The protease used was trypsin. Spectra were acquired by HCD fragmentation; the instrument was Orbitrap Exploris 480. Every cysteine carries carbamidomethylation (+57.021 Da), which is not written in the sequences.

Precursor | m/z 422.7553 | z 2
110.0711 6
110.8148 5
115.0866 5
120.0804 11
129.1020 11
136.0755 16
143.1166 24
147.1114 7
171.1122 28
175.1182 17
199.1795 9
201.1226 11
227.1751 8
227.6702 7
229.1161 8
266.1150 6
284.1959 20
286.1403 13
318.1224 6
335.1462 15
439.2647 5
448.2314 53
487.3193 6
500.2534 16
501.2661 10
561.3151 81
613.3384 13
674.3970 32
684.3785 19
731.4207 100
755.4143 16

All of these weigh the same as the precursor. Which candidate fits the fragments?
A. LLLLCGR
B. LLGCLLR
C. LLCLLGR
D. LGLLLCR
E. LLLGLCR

The peptide is LGLLLCR (D). b and y ion matches: 3 for A, 5 for B, 3 for C, 8 for D and 5 for E.

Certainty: 99%
Interpreted peaks: 143.12 (a2) | 171.11 (b2) | 175.12 (y1) | 199.18 (int. LL-CO) | 227.18 (int. LL) | 284.20 (b3) | 318.12 (y2-NH3) | 335.15 (y2) | 448.23 (y3) | 561.32 (y4) | 674.40 (y5) | 731.42 (y6)